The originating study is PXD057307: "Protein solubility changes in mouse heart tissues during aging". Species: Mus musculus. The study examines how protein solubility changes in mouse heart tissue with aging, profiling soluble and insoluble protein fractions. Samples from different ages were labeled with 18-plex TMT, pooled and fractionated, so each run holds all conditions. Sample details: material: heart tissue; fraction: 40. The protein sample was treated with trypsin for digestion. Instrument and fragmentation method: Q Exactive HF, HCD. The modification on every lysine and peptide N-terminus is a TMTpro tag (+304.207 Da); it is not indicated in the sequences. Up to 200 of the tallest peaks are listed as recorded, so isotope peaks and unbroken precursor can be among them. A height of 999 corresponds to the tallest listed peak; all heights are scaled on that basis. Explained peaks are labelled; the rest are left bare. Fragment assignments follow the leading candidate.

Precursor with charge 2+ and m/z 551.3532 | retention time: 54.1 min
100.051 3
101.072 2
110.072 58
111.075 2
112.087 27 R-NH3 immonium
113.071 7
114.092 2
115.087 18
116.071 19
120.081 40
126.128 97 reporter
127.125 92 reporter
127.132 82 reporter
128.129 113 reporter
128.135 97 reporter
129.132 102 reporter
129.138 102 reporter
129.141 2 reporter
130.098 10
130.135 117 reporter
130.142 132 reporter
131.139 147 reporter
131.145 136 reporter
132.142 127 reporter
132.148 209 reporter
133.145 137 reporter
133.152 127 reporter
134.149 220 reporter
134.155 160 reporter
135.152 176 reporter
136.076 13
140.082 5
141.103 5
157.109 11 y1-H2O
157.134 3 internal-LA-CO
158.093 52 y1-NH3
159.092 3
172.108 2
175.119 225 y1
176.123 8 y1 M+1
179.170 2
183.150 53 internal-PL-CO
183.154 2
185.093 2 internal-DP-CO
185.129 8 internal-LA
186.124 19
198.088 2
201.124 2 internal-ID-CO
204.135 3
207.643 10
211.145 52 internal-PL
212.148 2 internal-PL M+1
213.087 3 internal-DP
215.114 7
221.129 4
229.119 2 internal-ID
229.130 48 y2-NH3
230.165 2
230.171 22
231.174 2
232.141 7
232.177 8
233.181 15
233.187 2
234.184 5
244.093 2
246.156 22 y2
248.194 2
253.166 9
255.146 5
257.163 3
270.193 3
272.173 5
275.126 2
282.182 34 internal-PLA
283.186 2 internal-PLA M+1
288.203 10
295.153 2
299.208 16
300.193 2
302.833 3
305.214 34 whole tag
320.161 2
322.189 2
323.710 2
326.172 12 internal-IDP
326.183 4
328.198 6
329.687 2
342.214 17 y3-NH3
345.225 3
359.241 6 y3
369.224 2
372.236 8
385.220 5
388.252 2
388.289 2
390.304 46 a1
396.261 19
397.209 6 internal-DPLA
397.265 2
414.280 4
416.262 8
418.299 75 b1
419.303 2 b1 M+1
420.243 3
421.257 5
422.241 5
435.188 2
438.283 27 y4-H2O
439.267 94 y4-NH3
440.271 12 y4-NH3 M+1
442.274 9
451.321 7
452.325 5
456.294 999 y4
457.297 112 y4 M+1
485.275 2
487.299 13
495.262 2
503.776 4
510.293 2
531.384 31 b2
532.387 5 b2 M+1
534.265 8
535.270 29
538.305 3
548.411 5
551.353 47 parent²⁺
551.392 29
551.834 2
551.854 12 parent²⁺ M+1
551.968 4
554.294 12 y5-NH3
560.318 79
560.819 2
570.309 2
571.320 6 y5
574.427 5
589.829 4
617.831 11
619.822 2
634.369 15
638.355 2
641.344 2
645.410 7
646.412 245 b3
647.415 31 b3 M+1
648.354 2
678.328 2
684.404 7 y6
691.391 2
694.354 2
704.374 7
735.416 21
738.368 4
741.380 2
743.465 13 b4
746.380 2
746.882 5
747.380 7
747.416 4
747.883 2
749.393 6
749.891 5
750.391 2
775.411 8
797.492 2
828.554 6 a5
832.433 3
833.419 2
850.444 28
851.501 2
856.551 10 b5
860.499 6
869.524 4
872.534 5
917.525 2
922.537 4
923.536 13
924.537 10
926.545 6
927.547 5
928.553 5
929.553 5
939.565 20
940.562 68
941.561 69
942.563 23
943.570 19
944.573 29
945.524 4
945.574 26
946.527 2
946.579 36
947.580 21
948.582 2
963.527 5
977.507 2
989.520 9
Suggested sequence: IIDPLAR (99%)
Mass error: +3.6 ppm; Intensity explained: 80%; Cleavages seen: 6 of 6; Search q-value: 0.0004; From protein: Inactive rhomboid protein 1 (Rhbdf1, Q6PIX5); Position in protein: 155-161; Observed mass: 1100.692 Da; Order not shown by the fragments: none